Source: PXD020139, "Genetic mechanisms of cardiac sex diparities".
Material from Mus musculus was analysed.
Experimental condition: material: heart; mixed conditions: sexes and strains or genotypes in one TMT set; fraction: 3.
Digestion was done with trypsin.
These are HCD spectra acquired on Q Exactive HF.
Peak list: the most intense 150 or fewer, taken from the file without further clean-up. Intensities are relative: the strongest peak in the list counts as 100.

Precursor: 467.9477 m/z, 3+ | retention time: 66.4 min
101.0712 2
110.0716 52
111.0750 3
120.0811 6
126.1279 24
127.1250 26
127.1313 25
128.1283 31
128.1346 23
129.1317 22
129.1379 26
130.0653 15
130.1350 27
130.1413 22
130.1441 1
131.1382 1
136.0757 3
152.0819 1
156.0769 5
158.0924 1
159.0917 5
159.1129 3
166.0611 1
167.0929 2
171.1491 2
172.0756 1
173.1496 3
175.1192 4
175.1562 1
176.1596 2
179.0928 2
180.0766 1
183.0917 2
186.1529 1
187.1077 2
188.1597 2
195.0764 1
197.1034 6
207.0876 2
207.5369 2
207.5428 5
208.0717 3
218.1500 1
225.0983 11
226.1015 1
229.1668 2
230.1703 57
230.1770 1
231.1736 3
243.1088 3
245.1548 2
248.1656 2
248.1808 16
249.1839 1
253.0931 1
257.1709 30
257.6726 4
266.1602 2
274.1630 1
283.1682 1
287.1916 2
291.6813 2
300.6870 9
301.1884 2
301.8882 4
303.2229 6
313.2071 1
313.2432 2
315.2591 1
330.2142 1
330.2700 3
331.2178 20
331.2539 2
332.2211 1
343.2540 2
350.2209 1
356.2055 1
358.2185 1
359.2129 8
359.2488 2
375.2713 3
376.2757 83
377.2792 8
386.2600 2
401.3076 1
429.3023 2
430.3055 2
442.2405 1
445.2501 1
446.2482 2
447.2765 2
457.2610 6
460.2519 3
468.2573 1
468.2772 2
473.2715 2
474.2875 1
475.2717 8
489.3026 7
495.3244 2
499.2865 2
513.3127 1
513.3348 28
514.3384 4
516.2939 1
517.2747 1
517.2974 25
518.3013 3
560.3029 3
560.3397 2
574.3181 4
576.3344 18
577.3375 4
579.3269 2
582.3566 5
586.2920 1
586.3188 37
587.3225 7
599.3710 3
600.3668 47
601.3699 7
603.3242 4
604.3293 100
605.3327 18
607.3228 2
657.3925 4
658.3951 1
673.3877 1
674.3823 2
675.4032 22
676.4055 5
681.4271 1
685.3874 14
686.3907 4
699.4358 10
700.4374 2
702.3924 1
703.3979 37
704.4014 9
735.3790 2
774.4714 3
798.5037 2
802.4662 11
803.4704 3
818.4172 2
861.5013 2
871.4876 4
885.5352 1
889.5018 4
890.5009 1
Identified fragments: y1 376.2757, y2 513.3348, y2++ 257.1709, y3 600.3668, y3++ 300.6870, y4 699.4358, y4++ 350.2209, y5 798.5037, y6 885.5352, b1 331.2178, b2 517.2974, b3 604.3293, b4 703.3979, b5 802.4662, b6 889.5018, y1-NH3 359.2488, y2-H2O 495.3244, y3-H2O 582.3566, y3-H2O++ 291.6813, y4-H2O 681.4271, b2-H2O 499.2865, b3-H2O 586.3188, b4-H2O 685.3874, b6-H2O 871.4876, a1 303.2229, a2 489.3026, a3 576.3344, a4 675.4032, a5 774.4714, a6 861.5013, int SV-CO 159.1129, int SV 187.1077, int SH-CO 197.1034, int SH-H2O 207.0876, int SH 225.0983, imm(H) 110.0716, imm(W) 159.0917, cleaved tag 230.1703, reporter ion 126.1279, reporter ion 127.1250, reporter ion 127.1313, reporter ion 128.1283, reporter ion 128.1346, reporter ion 129.1317, reporter ion 129.1379, reporter ion 130.1350, reporter ion 130.1413, reporter ion 130.1441, reporter ion 131.1382, imm(H) isotope 111.0750, int SH isotope 226.1015, cleaved tag isotope 231.1736, y2++ isotope 257.6726, y3++ isotope 301.1884, b1 isotope 332.2211, y1 isotope 377.2792, y2 isotope 514.3384, b2 isotope 518.3013, a3 isotope 577.3375, b3-H2O isotope 587.3225, y3 isotope 601.3699, b3 isotope 605.3327, a4 isotope 676.4055, b4-H2O isotope 686.3907, y4 isotope 700.4374, b4 isotope 704.4014, b5 isotope 803.4704, b6 isotope 890.5009
ID: [TMT6plex]-TWSVVSHK[TMT6plex]
Certainty: 99%
Mods: a TMT 6/10/11-plex tag on the N-terminus and a TMT 6/10/11-plex tag on K8
Molecular formula: C59[13C]8H106N14[15N]2O16
Calculated mass: 1400.8182 Da
Explained intensity: 82%
Protein: Titin (Ttn, A2ASS6)
Protein positions: 29200-29207
Organism: Mus musculus
Neutral mass: 1400.821 Da